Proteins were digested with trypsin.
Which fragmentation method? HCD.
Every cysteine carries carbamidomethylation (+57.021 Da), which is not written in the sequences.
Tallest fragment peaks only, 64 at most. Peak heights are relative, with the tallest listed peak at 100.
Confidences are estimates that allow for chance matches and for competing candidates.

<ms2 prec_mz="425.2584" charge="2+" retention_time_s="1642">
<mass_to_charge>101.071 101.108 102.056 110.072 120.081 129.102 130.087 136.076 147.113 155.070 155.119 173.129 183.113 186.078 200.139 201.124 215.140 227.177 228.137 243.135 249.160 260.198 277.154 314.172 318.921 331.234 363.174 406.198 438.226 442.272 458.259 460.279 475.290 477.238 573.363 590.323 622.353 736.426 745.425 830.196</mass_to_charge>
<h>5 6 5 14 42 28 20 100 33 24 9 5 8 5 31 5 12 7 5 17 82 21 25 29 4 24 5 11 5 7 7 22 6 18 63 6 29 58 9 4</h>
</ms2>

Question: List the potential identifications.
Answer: IYIEALK, probability 99%

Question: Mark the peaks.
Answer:
y1 +K 147.113
y2 +L 260.198
y3 +A 331.234
y4 +E 460.279
y5 +I 573.363
y6 +Y 736.426
b2 +IY 277.154
b5 +IEA 590.323
y1-H2O 129.102
y1-NH3 130.087
y4-H2O 442.272
a2 249.160
int IE-CO 215.140
int IE 243.135
int IEA 314.172
int YIE 406.198
int YIEA 477.238
K immonium 101.108
E immonium 102.056
Y immonium 136.076

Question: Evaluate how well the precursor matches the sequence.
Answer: The expected m/z is 425.2577, making the error +1.8 ppm.

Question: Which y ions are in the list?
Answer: y1, y2, y3, y4, y5 and y6.

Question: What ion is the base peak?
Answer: m/z 136.076, ion Y immonium, the immonium ion of tyrosine.

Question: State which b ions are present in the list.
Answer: b2 and b5.